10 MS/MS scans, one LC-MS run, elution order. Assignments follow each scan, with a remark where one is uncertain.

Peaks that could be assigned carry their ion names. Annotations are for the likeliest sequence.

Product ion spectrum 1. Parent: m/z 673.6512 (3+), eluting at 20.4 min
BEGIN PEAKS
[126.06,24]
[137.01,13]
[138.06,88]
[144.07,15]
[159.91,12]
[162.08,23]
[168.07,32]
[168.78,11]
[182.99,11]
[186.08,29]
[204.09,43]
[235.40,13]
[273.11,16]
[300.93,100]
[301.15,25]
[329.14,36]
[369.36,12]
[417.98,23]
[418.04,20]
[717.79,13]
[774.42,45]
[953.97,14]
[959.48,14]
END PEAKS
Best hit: no reliable match

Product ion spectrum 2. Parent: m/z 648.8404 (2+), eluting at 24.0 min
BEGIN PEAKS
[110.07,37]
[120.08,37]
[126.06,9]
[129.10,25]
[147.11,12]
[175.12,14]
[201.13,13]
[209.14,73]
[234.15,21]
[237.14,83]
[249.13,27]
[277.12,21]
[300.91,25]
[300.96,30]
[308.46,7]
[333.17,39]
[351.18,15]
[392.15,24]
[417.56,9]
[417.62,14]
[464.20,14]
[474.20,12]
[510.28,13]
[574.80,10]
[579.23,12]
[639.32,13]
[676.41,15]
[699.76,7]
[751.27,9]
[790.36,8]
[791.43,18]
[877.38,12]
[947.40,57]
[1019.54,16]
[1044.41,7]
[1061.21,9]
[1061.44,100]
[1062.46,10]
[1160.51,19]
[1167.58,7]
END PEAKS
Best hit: no peptide assigned

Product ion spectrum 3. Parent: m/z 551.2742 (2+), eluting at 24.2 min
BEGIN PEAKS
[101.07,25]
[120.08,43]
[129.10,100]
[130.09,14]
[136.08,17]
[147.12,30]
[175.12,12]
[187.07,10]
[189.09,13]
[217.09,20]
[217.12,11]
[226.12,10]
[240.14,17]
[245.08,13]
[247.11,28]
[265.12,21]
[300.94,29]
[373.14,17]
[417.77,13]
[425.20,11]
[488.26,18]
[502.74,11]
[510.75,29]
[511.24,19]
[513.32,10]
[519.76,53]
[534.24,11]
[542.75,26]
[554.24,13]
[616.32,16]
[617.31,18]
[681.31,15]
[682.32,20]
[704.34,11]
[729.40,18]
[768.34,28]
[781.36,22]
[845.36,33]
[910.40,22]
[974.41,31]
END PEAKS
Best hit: no peptide assigned

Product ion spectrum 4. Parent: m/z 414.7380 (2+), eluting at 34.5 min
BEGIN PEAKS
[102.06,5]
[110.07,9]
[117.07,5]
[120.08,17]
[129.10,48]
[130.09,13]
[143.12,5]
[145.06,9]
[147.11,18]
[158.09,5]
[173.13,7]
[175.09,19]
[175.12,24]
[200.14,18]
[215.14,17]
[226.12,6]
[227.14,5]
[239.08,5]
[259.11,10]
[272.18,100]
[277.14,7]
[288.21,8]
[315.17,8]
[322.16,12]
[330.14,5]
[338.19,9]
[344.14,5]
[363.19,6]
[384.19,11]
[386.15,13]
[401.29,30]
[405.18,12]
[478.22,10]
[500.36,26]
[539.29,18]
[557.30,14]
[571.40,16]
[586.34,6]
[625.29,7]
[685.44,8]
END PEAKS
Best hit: no peptide assigned

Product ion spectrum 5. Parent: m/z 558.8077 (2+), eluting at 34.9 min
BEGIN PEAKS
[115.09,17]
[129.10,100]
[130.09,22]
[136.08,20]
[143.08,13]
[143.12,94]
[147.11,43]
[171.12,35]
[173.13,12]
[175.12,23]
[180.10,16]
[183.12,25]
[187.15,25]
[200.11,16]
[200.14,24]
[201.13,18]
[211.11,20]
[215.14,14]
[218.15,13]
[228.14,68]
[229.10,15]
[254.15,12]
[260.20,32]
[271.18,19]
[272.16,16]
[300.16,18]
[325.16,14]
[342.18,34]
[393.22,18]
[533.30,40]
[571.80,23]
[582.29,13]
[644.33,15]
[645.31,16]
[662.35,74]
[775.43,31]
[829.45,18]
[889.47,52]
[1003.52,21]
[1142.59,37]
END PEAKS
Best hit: no reliable match

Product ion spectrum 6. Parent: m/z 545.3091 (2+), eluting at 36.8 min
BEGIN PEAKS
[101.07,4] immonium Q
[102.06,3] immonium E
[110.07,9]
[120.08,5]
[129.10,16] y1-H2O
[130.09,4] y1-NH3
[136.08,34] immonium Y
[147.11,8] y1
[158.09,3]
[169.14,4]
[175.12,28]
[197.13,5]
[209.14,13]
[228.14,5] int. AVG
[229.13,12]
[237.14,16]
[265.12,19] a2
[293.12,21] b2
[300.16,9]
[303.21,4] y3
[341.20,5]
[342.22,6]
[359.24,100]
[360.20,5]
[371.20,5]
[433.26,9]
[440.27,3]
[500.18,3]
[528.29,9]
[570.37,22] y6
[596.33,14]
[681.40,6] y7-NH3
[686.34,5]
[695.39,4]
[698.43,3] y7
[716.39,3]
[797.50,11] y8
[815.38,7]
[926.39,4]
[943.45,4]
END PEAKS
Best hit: YEVQPAVGVK
Confidence: moderate

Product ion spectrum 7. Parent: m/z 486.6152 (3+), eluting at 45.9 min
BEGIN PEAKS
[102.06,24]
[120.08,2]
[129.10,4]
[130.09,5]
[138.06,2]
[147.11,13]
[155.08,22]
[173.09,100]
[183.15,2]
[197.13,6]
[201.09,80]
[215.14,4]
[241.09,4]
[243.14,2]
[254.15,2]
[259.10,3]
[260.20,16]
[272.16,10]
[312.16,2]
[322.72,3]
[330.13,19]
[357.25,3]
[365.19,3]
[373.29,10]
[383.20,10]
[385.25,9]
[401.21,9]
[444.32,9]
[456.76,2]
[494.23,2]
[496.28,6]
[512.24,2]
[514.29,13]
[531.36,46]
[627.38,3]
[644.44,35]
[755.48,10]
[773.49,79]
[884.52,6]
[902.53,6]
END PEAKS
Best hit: no reliable match

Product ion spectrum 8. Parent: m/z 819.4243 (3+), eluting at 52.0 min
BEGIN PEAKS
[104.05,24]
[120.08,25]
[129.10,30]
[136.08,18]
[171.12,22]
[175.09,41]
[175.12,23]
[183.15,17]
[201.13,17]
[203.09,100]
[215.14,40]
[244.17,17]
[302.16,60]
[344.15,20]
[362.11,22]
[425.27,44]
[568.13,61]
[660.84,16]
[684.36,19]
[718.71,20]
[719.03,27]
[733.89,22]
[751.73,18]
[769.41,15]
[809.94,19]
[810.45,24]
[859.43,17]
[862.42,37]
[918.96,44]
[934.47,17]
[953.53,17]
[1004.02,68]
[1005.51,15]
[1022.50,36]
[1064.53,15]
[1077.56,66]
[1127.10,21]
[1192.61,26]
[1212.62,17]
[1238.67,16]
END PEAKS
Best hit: unidentified

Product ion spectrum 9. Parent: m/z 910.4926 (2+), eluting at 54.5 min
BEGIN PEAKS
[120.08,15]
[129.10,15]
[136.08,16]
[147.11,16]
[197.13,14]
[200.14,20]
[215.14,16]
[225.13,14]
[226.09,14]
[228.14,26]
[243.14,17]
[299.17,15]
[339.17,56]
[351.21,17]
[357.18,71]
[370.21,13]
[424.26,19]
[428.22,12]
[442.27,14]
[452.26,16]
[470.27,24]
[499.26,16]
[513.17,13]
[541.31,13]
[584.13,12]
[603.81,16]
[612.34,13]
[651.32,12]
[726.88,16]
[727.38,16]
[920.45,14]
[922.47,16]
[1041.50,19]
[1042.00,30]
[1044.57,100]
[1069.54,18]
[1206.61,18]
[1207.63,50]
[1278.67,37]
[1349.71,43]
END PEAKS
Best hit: no confident match

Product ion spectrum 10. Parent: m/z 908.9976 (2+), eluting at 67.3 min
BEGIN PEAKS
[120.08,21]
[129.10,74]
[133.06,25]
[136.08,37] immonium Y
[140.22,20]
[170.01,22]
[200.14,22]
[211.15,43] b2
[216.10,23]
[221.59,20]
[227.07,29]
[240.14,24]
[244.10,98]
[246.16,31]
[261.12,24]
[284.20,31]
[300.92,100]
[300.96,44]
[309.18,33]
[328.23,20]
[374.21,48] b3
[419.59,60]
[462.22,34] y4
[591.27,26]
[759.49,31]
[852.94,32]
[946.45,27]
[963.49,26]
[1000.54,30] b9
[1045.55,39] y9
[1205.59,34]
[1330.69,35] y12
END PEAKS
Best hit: IPYLDAVDLIIEKADE
Confidence: high

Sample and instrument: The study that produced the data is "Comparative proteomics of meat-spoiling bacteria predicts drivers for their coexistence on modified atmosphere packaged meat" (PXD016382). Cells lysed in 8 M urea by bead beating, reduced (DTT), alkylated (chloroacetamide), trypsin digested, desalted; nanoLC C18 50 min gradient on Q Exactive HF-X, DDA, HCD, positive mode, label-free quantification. Sample conditions: material: bacterial cells; medium: meat simulation medium; time: exponential growth phase. The proteins were cleaved with trypsin. Run on Q Exactive HF-X, fragmented with HCD.